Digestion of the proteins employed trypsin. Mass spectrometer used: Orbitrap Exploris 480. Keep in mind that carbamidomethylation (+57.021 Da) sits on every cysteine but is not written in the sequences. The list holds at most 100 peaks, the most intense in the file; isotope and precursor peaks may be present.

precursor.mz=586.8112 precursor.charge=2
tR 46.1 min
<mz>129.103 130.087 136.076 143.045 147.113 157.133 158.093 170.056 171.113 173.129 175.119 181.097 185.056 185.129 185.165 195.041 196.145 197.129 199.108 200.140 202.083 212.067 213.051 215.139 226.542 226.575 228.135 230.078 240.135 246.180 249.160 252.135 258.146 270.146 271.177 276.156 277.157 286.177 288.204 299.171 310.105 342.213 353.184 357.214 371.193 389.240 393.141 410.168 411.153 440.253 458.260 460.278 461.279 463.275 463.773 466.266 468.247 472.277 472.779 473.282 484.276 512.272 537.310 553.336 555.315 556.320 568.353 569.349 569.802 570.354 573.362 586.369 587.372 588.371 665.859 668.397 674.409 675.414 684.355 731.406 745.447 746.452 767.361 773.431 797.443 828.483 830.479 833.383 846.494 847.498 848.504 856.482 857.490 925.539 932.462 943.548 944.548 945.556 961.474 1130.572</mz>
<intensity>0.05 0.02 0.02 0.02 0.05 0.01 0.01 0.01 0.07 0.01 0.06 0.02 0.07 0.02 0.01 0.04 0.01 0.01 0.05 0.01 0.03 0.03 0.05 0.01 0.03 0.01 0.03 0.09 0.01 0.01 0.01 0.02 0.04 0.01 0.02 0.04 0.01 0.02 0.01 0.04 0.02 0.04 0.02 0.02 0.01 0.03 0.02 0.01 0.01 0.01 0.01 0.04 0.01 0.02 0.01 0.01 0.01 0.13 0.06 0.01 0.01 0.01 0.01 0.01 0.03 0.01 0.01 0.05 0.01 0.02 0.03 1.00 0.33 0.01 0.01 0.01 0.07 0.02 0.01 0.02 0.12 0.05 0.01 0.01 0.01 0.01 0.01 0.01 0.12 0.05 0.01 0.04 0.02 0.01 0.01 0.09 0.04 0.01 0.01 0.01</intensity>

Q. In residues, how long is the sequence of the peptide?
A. Number of residues: 11.

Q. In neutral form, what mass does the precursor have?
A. 1171.608 Da, which is the difference m/z − 1.00728 multiplied by 2.

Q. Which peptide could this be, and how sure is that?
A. DNPTATLAIEK
Probability correct: 0.99

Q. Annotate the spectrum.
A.
129.103 → y1-H2O
130.087 → y1-NH3
147.113 → y1
157.133 → LA-CO internal
171.113 → PT-CO internal
181.097 → PT-H2O internal
185.129 → LA internal
197.129 → TL-H2O internal
199.108 → PT internal
202.083 → a2
212.067 → b2-H2O
213.051 → b2-NH3
215.139 → TL internal
230.078 → b2
252.135 → PTA-H2O internal
258.146 → y2-H2O
270.146 → PTA internal
276.156 → y2
277.157 → y2+i
286.177 → ATL internal
310.105 → b3-NH3
357.214 → ATLA internal
371.193 → PTAT internal
389.240 → y3
410.168 → b4-H2O
411.153 → b4-NH3
460.278 → y4
461.279 → y4+i
463.275 → y9-H2O(2+)
463.773 → y9-H2O(2+)+i
472.277 → y9(2+)
472.779 → y9(2+)+i
473.282 → y9(2+)+2i
484.276 → PTATL internal
555.315 → PTATLA internal
556.320 → PTATLA internal+i
573.362 → y5
674.409 → y6
675.414 → y6+i
745.447 → y7
746.452 → y7+i
767.361 → b8-NH3
828.483 → y8-H2O
846.494 → y8
847.498 → y8+i
848.504 → y8+2i
925.539 → y9-H2O
943.548 → y9
944.548 → y9+i
945.556 → y9+2i

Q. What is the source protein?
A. ABC-type dipeptide transport system, periplasmic component (Ferpe_0409, H9UAK6), residues 236 to 246.